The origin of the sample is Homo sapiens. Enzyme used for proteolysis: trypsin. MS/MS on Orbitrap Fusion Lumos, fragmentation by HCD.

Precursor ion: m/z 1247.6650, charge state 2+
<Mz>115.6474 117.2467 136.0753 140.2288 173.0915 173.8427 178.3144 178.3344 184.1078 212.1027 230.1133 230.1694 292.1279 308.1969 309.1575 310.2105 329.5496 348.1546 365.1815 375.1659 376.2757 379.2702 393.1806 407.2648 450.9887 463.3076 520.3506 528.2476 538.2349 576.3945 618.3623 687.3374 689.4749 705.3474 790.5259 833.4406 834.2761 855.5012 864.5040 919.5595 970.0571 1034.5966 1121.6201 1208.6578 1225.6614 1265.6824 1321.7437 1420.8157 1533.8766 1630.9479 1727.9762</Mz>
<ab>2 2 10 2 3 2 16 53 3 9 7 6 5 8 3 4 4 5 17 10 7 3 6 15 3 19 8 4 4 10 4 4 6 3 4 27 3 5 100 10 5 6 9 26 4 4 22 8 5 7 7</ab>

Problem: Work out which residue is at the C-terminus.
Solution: The residue is lysine (K).

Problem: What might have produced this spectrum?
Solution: TAGYYPNPPLVLSSDETLISK[TMT6plex]
Reliability: 0.99

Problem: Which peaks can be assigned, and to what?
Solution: [(376.2757, "y(1) +K[TMT6plex]"), (463.3076, "y(2) +S"), (576.3945, "y(3) +I"), (689.4749, "y(4) +L"), (790.5259, "y(5) +T"), (919.5595, "y(6) +E"), (1034.5966, "y(7) +D"), (1121.6201, "y(8) +S"), (1208.6578, "y(9) +S"), (1321.7437, "y(10) +L"), (1420.8157, "y(11) +V"), (1533.8766, "y(12) +L"), (1630.9479, "y(13) +P"), (1727.9762, "y(14) +P"), (864.5040, "y(14)++"), (970.0571, "y(16)++ +PN"), (173.0915, "b(2) +TA"), (230.1133, "b(3) +G"), (393.1806, "b(4) +Y"), (855.5012, "y(14)-H2O++"), (212.1027, "b(3)-H2O"), (375.1659, "b(4)-H2O"), (538.2349, "b(5)-H2O"), (365.1815, "a(4)"), (292.1279, "AGY internal"), (308.1969, "PPL internal"), (309.1575, "PNP internal"), (310.2105, "PLV internal"), (407.2648, "PPLV internal"), (520.3506, "PPLVL internal"), (618.3623, "PNPPLV internal"), (136.0753, "Y immonium"), (230.1694, "intact tag")]

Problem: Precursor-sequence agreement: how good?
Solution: The calculated m/z comes out at 1247.6676, for an error of -2.0 ppm.

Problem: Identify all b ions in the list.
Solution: b2, b3 and b4.

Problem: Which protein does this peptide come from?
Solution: 5'-nucleotidase domain-containing protein 1 (NT5DC1, Q5TFE4), residues 435 to 455.